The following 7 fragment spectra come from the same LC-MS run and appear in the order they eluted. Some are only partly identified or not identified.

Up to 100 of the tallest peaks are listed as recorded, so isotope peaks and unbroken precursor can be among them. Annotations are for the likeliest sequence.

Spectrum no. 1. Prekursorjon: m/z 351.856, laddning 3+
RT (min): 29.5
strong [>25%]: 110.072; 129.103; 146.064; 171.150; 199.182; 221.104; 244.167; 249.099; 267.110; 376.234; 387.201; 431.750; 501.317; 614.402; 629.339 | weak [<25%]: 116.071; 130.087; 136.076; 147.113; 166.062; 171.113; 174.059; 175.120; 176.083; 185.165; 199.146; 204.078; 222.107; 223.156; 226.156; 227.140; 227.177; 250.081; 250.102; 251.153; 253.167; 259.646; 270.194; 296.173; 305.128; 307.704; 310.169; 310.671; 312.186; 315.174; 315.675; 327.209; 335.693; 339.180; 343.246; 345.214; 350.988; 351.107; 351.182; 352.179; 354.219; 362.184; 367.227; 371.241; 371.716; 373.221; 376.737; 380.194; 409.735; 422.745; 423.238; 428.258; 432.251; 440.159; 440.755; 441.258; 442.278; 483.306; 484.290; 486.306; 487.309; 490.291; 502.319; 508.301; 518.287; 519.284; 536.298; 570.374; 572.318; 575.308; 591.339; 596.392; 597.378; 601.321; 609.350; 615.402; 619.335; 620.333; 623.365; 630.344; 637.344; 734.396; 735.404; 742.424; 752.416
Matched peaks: y1 +K (147.113), y2 +P (244.167), y3 +T (345.214), y4 +R (501.317), y5 +I (614.402), y5(2+) (307.704), y6(2+) +H (376.234), y7(2+) +E (440.755), b1 +(+42.01)-M (174.059), b3 +EH (440.159), y1-H2O (129.103), y1-NH3 (130.087), y2-H2O (226.156), y2-NH3 (227.140), y4-H2O (483.306), y4-NH3 (484.290), y5-H2O (596.392), y5-NH3 (597.378), y6-H2O(2+) (367.227), y7-H2O(2+) (431.750), a1 (146.064), internal EHI-H2O (362.184), internal IRT (371.241), internal EHI (380.194), internal HIRT (508.301), internal EHIR (536.298), imm(H) (110.072), y6(2+) isotope (376.737), y7-H2O(2+) isotope (432.251), y7(2+) isotope (441.258), y4 isotope (502.319), y5 isotope (615.402)
Proposed sequence: (+42.01)-MEHIRTPK (prob. 99%)
Mods: acetylation on the N-terminus
Intensity explained: 43%
Bond coverage: 7 of 7

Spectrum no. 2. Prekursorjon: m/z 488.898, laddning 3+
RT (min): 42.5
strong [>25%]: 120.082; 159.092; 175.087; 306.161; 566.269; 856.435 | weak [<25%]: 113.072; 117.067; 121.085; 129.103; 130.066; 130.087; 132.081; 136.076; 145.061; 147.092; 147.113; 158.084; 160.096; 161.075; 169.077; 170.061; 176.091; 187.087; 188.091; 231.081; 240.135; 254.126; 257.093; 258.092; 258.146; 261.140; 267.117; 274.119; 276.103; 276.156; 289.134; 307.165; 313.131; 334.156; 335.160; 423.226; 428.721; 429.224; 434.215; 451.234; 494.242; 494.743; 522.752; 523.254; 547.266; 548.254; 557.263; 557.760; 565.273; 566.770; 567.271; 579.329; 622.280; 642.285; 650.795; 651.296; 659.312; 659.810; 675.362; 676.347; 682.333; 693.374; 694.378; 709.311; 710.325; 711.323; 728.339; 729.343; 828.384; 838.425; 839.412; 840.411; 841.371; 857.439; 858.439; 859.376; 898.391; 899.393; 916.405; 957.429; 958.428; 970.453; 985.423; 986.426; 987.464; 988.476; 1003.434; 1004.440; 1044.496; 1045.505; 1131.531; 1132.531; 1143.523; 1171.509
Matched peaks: y1 +K (147.113), y2 +E (276.156), y3 +F (423.226), y4 +R (579.329), y5 +N (693.374), y6 +Y (856.435), y6(2+) (428.721), y7(2+) +M (494.242), y8 +G (1044.496), y8(2+) (522.752), y9 +S (1131.531), y9(2+) (566.269), y10(2+) +W (659.312), b2 +FW (334.156), y1-H2O (129.103), y1-NH3 (130.087), y2-H2O (258.146), y5-H2O (675.362), y5-NH3 (676.347), y6-H2O (838.425), y6-NH3 (839.412), y7-NH3 (970.453), y9-H2O(2+) (557.263), b9-H2O (1171.509), a2 (306.161), internal SG-CO (117.067), internal SG (145.061), internal SGM-H2O (258.092), internal WS (274.119), internal SGM (276.103), internal YNR (434.215), internal NRFE (547.266), imm(F) (120.082), imm(Y) (136.076), imm(W) (159.092), imm(F) isotope (121.085), imm(W) isotope (160.096), a2 isotope (307.165), b2 isotope (335.160), y6(2+) isotope (429.224), y7(2+) isotope (494.743), y8(2+) isotope (523.254), y9-H2O(2+) isotope (557.760), y9(2+) isotope (566.770), y9(2+) 2nd isotope (567.271), y10(2+) isotope (659.810), y5 isotope (694.378), y6-NH3 isotope (840.411), y6 isotope (857.439), y6 2nd isotope (858.439), y8 isotope (1045.505), y9 isotope (1132.531)
Proposed sequence: FWSGMYNRFEK (prob. 99%)
Mods: none
Intensity explained: 60%
Bond coverage: 10 of 10

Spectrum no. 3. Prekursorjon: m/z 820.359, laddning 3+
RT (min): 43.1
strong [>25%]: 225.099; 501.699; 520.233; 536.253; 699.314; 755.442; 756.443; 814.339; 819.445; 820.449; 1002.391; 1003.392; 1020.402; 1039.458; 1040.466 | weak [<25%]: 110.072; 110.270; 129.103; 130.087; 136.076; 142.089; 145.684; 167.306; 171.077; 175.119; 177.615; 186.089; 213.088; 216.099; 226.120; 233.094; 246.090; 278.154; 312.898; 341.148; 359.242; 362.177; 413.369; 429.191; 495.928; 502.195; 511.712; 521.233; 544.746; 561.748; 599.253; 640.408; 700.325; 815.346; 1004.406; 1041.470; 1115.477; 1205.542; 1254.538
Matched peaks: y2 +MK (278.154), y5 +SGN (536.253), y6 +Y (699.314), y7 +D (814.339), y9 +PQ (1039.458), y9(2+) (520.233), y11 +NT (1254.538), b2 +HS (225.099), b4 +GF (429.191), b10 (1020.402), y1-H2O (129.103), y1-NH3 (130.087), y9-NH3(2+) (511.712), y10-H2O(2+) (561.748), b6-H2O (599.253), b10-H2O (1002.391), b10-H2O(2+) (501.699), b10-NH3(2+) (502.195), b11-H2O (1115.477), internal AN (186.089), internal NT (216.099), internal PQ (226.120), internal NM (246.090), internal PQD (341.148), imm(H) (110.072), imm(Y) (136.076), y7 isotope (815.346), b10-H2O isotope (1003.392), y9 isotope (1040.466), y9 2nd isotope (1041.470)
Proposed sequence: HSGFSTSDNSIANTPQDYSGNMK at M+1 (prob. 90%)
Mods: none
Intensity explained: 69%
Bond coverage: 9 of 22

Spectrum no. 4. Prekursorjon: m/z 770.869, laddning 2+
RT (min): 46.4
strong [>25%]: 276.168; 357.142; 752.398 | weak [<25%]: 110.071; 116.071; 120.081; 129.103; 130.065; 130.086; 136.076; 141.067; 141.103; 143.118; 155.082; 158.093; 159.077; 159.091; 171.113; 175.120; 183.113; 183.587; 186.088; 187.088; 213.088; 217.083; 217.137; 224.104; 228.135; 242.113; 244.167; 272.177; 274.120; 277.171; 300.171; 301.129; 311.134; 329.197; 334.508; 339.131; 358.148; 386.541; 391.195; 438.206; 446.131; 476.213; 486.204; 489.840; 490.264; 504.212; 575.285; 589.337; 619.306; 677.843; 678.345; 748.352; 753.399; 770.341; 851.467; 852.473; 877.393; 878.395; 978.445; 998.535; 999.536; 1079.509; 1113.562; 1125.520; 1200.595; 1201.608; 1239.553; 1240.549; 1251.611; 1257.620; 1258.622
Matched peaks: y1 +R (175.120), y2 +T (276.168), y3 +D (391.195), y4 +V (490.264), y5 +V (589.337), y6 +Y (752.398), y7 +V (851.467), y8 +F (998.535), y9 +D (1113.562), y10 +S (1200.595), y11 +G (1257.620), y12(2+) +P (677.843), y1-NH3 (158.093), a2 (159.077), internal PG (155.082), internal N(+0.98)P (213.088), internal DT (217.083), internal PGS-H2O (224.104), internal PGS (242.113), internal N(+0.98)PGS (357.142), internal PGSDF (504.212), imm(F) (120.081), imm(Y) (136.076), y2 isotope (277.171), internal N(+0.98)PGS isotope (358.148), y12(2+) isotope (678.345), y6 isotope (753.399), y7 isotope (852.473), y8 isotope (999.536), y10 isotope (1201.608), y11 isotope (1258.622)
Proposed sequence: AN(+0.98)PGSDFVYVVDTR (prob. 98%)
Mods: deamidation on N2
Intensity explained: 68%
Bond coverage: 12 of 13

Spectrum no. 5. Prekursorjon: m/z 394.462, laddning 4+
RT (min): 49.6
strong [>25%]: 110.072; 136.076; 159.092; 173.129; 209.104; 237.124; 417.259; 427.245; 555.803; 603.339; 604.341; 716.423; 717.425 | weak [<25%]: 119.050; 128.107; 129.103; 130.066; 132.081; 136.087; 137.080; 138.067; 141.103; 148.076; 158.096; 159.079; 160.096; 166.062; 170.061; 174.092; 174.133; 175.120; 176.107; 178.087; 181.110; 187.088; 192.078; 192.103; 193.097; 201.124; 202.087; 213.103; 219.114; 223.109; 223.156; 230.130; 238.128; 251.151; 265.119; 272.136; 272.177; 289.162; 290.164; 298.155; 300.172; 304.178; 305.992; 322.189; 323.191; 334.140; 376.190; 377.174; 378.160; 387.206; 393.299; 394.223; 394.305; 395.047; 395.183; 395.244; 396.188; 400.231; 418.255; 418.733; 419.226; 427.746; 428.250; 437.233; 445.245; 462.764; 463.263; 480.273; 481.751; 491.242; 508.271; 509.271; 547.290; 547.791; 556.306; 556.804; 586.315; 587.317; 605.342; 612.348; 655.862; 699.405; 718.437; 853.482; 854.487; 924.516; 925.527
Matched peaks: y1 +R (175.120), y2 +N (289.162), y3 +K (417.259), y4 +W (603.339), y5 +L (716.423), y6 +H (853.482), y6(2+) (427.245), y7 +A (924.516), y7(2+) (462.764), y8(2+) +W (555.803), y9(2+) +L (612.348), y10(2+) +S (655.862), b2 +TY (265.119), y1-NH3 (158.096), y2-NH3 (272.136), y3-NH3 (400.231), y4-NH3 (586.315), y6-NH3(2+) (418.733), y8-NH3(2+) (547.290), b3-H2O (334.140), a2 (237.124), internal SL-CO (173.129), internal AH-CO (181.110), internal SL (201.124), internal AH (209.104), internal HL-CO (223.156), internal HL (251.151), internal LW-CO (272.177), internal LW (300.172), internal AHL (322.189), internal SLW (387.206), internal WAH (395.183), internal HLW (437.233), internal LWAH (508.271), imm(H) (110.072), imm(Y) (136.076), imm(W) (159.092), imm(Y) isotope (137.080), imm(W) isotope (160.096), internal SL-CO isotope (174.133), a2 isotope (238.128), y2 isotope (290.164), internal AHL isotope (323.191), internal WAH isotope (396.188), y6(2+) isotope (427.746), y6(2+) 2nd isotope (428.250), y7(2+) isotope (463.263), internal LWAH isotope (509.271), y8-NH3(2+) isotope (547.791), y8(2+) isotope (556.306), y8(2+) 2nd isotope (556.804), y4-NH3 isotope (587.317), y4 isotope (604.341), y4 2nd isotope (605.342), y5 isotope (717.425), y6 isotope (854.487), y7 isotope (925.527)
Proposed sequence: TYSLWAHLWKNR (prob. 99%)
Mods: none
Intensity explained: 80%
Bond coverage: 10 of 11

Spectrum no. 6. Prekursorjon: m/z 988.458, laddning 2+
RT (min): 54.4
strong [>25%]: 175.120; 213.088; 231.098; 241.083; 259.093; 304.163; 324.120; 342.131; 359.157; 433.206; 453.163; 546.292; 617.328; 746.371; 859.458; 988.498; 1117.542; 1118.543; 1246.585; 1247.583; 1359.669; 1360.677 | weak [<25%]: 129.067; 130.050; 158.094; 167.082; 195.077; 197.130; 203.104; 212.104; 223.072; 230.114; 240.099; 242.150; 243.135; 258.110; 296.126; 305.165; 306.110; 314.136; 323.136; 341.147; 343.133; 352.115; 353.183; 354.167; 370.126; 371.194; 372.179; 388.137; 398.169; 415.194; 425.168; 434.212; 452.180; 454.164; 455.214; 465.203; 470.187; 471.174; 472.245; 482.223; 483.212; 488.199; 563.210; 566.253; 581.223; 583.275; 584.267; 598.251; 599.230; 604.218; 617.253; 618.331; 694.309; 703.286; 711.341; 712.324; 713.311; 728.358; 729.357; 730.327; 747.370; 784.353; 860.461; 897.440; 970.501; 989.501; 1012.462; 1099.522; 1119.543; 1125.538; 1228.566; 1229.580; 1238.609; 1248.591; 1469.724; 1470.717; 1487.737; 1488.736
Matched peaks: y1 +R (175.120), y2 +E (304.163), y3 +E (433.206), y4 +L (546.292), y5 +A (617.328), y6 +E (746.371), y7 +L (859.458), y9 +EE (1117.542), y10 +E (1246.585), y11 +L (1359.669), y12 +Q (1487.737), b2 +EE (259.093), b6 (730.327), y1-NH3 (158.094), y3-H2O (415.194), y6-H2O (728.358), y9-H2O (1099.522), y10-H2O (1228.566), y12-H2O (1469.724), b2-H2O (241.083), b3-H2O (342.131), b4-H2O (471.174), b5-H2O (599.230), b6-H2O (712.324), a2 (231.098), internal Q(+0.98)Q-CO (230.114), internal QL (242.150), internal LE (243.135), internal Q(+0.98)Q (258.110), internal TQ(+0.98)Q-H2O (341.147), internal LEE-H2O (354.167), internal TQ(+0.98)Q (359.157), internal EEE-H2O (370.126), internal Q(+0.98)QL (371.194), internal LEE (372.179), internal EEE (388.137), internal TQ(+0.98)QL (472.245), internal ETQ(+0.98)Q (488.199), y2 isotope (305.165), b3-H2O isotope (343.133), y3 isotope (434.212), y5 isotope (618.331), y6-H2O isotope (729.357), y6 isotope (747.370), y7 isotope (860.461), y9 isotope (1118.543), y9 2nd isotope (1119.543), y10-H2O isotope (1229.580), y10 isotope (1247.583), y10 2nd isotope (1248.591), y11 isotope (1360.677), y12-H2O isotope (1470.717), y12 isotope (1488.736)
Proposed sequence: EETQ(+0.98)QLEEELEALEER (prob. 60%); alternatively EETQQLEEELEALEER at M+1 (prob. 25%); alternatively EETQQ(+0.98)LEEELEALEER (prob. 15%)

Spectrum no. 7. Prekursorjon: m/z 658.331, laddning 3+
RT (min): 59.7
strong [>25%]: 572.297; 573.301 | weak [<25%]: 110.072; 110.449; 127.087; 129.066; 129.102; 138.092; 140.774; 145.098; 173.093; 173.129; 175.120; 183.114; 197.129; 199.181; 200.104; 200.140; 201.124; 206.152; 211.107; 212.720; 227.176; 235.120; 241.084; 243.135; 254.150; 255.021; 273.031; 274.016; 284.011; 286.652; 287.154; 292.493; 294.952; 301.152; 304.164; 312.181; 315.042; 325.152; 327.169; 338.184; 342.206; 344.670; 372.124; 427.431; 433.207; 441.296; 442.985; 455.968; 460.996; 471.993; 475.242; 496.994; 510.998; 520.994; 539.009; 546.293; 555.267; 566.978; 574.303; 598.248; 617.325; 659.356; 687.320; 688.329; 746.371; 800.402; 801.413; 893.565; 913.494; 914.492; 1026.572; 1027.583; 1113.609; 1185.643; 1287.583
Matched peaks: y1 +R (175.120), y2 +Y (338.184), y3 +H (475.242), y4 +P (572.297), y4(2+) (286.652), y5 +D (687.320), y6 +L (800.402), y7 +L (913.494), y8 +L (1026.572), y9 +S (1113.609), y4-NH3 (555.267), internal SL-CO (173.129), internal SL-H2O (183.114), internal LL-CO (199.181), internal AQ (200.104), internal SL (201.124), internal LL (227.176), internal PH (235.120), internal LLD (342.206), imm(H) (110.072), y4(2+) isotope (287.154), y4 isotope (573.301), y4 2nd isotope (574.303), y5 isotope (688.329), y7 isotope (914.492)
Proposed sequence: (+43.01)-TAQVC(+57.02)SVASLLLDPHYR (prob. 90%)
Mods: carbamylation on the N-terminus and carbamidomethylation on C5
Intensity explained: 61%
Bond coverage: 9 of 16

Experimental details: The sample is from Homo sapiens. Digestion enzyme: trypsin. Fragmentation was carried out by HCD.